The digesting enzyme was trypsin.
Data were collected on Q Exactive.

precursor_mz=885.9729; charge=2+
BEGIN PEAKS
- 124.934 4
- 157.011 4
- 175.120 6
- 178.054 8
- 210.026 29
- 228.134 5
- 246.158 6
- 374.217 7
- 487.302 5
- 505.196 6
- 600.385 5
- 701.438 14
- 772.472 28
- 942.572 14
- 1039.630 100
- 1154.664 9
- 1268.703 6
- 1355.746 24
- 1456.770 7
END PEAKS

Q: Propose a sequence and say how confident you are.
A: AGVSTSNDPGLATLLQAR
Match probability: 99%

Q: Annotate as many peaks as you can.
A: 175.120: y(1); 246.158: y(2); 374.217: y(3); 487.302: y(4); 600.385: y(5); 701.438: y(6); 772.472: y(7); 942.572: y(9); 1039.630: y(10); 1154.664: y(11); 1268.703: y(12); 1355.746: y(13); 1456.770: y(14); 228.134: b(3)

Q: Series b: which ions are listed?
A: b3.

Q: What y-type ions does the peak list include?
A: y1, y2, y3, y4, y5, y6, y7, y9, y10, y11, y12, y13 and y14.